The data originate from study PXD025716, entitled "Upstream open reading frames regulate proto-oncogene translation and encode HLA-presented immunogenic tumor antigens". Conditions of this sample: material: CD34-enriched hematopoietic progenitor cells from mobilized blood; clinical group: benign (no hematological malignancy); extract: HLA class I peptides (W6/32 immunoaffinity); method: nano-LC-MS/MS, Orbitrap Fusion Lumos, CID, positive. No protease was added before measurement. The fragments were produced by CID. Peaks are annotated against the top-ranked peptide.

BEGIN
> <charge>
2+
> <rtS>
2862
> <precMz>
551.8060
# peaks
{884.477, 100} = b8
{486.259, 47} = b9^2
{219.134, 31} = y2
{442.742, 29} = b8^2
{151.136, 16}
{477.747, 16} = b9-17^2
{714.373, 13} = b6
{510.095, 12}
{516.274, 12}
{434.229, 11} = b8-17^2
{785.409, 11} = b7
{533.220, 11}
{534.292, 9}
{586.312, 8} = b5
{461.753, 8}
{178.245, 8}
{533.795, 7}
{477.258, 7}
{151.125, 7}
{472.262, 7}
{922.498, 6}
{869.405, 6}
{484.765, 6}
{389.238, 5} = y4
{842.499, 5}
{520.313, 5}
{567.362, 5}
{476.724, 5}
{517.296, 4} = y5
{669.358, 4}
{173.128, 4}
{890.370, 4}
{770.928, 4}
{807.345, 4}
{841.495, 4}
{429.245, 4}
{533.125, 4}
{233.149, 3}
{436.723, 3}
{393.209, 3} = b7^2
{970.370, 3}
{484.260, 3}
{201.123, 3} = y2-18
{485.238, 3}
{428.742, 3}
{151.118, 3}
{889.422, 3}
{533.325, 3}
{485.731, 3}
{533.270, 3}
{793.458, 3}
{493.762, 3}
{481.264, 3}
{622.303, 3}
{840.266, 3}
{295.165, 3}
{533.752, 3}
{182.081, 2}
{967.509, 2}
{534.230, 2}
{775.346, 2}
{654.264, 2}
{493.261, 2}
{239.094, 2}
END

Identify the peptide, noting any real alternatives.
MRANIQAVSL
Reliability: 0.99

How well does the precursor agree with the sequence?
Against the calculated m/z of 551.8055, the error is +0.9 ppm.

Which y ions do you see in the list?
y2, y4 and y5.

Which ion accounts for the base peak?
For m/z 884.477, the assignment is b8: the first 8 residues (MRANIQAV), charge 1+.

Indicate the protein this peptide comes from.
Charged multivesicular body protein 2a (CHMP2A, O43633), residues 79 to 88.